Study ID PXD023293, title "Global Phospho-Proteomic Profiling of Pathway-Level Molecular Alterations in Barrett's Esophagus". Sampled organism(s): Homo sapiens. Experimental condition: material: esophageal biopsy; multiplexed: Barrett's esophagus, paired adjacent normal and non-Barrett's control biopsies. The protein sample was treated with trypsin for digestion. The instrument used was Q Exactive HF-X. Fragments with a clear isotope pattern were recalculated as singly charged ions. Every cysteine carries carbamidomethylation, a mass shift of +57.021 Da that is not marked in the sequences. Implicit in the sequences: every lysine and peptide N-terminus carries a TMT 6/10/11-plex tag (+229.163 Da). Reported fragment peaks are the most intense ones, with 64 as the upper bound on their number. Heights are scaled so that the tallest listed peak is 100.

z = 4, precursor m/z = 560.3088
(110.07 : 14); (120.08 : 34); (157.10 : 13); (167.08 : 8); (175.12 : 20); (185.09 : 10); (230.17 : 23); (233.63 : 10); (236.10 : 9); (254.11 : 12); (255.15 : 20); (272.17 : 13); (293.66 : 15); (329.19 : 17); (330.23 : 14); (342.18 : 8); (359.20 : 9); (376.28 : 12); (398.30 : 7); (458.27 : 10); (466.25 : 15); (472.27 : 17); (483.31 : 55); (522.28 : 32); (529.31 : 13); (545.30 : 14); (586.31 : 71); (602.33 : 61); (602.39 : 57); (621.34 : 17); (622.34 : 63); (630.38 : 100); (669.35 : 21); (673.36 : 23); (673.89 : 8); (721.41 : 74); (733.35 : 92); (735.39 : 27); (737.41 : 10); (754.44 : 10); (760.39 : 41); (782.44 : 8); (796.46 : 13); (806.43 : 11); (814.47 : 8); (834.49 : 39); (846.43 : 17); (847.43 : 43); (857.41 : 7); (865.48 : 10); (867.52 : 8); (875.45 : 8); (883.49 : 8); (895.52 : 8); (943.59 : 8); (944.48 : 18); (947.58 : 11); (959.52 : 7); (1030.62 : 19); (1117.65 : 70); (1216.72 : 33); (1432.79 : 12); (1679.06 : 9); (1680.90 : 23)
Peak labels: 175.12: y1 | 529.31: y5 | 943.59: y7 | 1030.62: y8 | 1117.65: y9 | 1216.72: y10 | 1432.79: y12 | 522.28: b2 | 621.34: b3 | 735.39: b4 | 806.43: b5 | 875.45: b6-H2O | 230.17: tag ion
Best candidate: EYVNASEVSSGKPVSAR
Probability correct: 0.99
Mods: only the fixed ones | Elemental formula: C91[13C]8H162N24[15N]2O32 | Matched intensity: 20% | Cleavages seen: 10 of 16 | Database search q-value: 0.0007 | Protein: Zinc finger protein 185 (ZNF185, O15231) | Organism: Homo sapiens | Observed mass: 2237.206 Da